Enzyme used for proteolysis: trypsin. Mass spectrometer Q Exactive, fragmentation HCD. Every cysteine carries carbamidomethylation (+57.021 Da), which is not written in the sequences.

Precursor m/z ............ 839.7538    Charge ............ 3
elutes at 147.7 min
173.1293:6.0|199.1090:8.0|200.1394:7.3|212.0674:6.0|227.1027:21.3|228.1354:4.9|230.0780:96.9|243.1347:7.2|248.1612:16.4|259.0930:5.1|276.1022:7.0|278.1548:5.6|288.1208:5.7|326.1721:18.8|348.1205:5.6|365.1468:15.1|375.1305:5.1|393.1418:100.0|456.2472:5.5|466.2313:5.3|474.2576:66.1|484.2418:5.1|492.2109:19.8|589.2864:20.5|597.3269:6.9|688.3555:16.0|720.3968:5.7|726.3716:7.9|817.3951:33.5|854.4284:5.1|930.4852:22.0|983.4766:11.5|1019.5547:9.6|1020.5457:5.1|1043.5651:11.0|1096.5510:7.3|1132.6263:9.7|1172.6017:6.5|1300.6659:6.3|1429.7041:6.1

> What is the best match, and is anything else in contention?
DNYVPEVSALEQELIEVDPETK
Chance of being right: 99%

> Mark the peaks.
199.11 → int. PE-CO
212.07 → b2-H2O
227.10 → int. PE
230.08 → b2
243.13 → int. LE
248.16 → y2
326.17 → int. VPE
365.15 → a3
375.13 → b3-H2O
393.14 → b3
456.25 → y4-H2O
474.26 → y4
484.24 → int. PEVSA
492.21 → b4
589.29 → y5
597.33 → int. PEVSAL
688.36 → y6
817.40 → y7
930.49 → y8
1043.57 → y9
1172.60 → y10
1300.67 → y11
1429.70 → y12

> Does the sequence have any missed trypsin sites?
Zero missed sites.

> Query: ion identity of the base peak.
m/z: 393.1418 | Ion: b3 | Description: the first 3 residues (DNY), charge 1+

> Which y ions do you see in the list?
y2, y4, y5, y6, y7, y8, y9, y10, y11 and y12.

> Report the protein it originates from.
Small ribosomal subunit protein eS17 (NEMVEDRAFT_v1g192160, A7SPQ4), residues 82 to 103.